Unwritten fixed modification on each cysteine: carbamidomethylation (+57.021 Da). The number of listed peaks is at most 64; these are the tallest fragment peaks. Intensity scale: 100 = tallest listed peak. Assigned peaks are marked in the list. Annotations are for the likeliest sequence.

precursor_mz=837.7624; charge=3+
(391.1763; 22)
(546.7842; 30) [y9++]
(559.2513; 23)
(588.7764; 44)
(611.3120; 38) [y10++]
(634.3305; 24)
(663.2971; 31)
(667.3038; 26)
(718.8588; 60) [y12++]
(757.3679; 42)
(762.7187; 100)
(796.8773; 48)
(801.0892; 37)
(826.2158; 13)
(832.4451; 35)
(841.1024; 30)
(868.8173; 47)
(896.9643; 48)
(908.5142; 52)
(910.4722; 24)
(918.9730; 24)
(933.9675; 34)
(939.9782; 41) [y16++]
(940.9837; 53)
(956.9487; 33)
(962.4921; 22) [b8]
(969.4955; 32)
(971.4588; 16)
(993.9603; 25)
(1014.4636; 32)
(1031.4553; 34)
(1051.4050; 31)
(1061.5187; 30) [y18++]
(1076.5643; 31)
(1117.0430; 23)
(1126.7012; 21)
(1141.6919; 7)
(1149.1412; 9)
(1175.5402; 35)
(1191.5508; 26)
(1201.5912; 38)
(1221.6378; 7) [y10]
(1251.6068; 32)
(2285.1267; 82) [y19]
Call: LIYDQSELITNEANYKEAIQR
P(correct): 90%
Formula: C110H175N29O38
Precursor error: +0.0 ppm
Order taken from the database: D4-Q5, S6-L8, T10-N11, A13-R21

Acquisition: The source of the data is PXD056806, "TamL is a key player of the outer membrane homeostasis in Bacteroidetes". The material is from Flavobacterium johnsoniae. Sample details: medium: CYE medium. Digestion: trypsin. Run on timsTOF Pro.